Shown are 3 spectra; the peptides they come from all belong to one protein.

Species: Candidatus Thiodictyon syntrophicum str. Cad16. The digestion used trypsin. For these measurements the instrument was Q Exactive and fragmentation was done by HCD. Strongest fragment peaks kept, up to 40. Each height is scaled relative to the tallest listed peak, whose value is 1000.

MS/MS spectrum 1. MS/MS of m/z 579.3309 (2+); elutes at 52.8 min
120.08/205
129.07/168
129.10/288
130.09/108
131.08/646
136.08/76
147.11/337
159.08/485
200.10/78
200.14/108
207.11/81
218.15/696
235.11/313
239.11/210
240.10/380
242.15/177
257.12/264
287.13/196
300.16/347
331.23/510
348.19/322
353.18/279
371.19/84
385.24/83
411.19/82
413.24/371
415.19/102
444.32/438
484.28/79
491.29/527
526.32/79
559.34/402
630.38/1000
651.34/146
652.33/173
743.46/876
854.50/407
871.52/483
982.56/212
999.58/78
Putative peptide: SAQQLADIIAK
Posterior probability: 99%
Marked peaks:
- y1, 147.11
- y2, 218.15
- y3, 331.23
- y4, 444.32
- y5, 559.34
- y6, 630.38
- y7, 743.46
- y8, 871.52
- y9, 999.58
- b2, 159.08
- b3, 287.13
- b4, 415.19
- y1-H2O, 129.10
- y1-NH3, 130.09
- y2-H2O, 200.14
- y8-NH3, 854.50
- y9-NH3, 982.56
- y9-H2O(2+), 491.29
- a2, 131.08
- int(AQ), 200.10
- int(QL), 242.15
- int(QQ), 257.12
- int(LAD), 300.16
- int(LADI), 413.24

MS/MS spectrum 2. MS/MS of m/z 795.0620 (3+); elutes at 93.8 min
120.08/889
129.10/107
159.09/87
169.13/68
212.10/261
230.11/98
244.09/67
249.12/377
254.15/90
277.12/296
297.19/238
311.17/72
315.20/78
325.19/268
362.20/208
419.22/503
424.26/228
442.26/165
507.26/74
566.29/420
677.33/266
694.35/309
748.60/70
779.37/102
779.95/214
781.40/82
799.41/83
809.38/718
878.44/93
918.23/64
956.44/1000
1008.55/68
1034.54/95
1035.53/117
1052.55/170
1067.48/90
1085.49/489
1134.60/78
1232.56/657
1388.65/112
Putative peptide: AGTIVWNGPVGVFEFDQFGGGTK
Posterior probability: 99%
Marked peaks:
- y4, 362.20
- y5, 419.22
- y6, 566.29
- y7, 694.35
- y8, 809.38
- y9, 956.44
- y10, 1085.49
- y11, 1232.56
- y13, 1388.65
- b3, 230.11
- b5, 442.26
- b8, 799.41
- b11, 1052.55
- y1-H2O, 129.10
- y7-NH3, 677.33
- y10-H2O, 1067.48
- b3-H2O, 212.10
- b4-H2O, 325.19
- b5-H2O, 424.26
- b8-H2O, 781.40
- b11-H2O, 1034.54
- b12-NH3, 1134.60
- int(DQ), 244.09
- int(FE-CO), 249.12
- int(GPV), 254.15
- int(FE), 277.12
- int(GPVG), 311.17
- Imm-F, 120.08
- Imm-W, 159.09

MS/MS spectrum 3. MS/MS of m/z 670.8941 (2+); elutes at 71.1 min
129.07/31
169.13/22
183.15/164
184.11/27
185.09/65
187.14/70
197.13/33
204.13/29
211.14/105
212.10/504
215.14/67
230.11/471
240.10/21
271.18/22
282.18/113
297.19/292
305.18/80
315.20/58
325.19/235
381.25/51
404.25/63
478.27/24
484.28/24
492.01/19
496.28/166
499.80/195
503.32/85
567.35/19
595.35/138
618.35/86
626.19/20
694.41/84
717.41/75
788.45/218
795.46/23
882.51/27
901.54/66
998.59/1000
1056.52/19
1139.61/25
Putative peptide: GATIPIAVDVVTGK
Posterior probability: 99%
Marked peaks:
- y2, 204.13
- y3, 305.18
- y4, 404.25
- y5, 503.32
- y6, 618.35
- y7, 717.41
- y8, 788.45
- y9, 901.54
- y10, 998.59
- y10(2+), 499.80
- b2, 129.07
- b3, 230.11
- b3-H2O, 212.10
- b4-H2O, 325.19
- int(IP-CO), 183.15
- int(TI-CO), 187.14
- int(TI-H2O), 197.13
- int(IP), 211.14
- int(TI), 215.14
- int(PIA), 282.18
- int(PIAV), 381.25
- int(PIAVD), 496.28
- int(PIAVDV), 595.35

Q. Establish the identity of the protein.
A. Phosphoglycerate kinase (pgk, A0A2K8U436).

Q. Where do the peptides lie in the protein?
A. GATIPIAVDVVTGK (254-267), SAQQLADIIAK (296-306), AGTIVWNGPVGVFEFDQFGGGTK (307-329).

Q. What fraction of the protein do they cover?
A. The coverage comes to 48 of 393 residues, or 12%.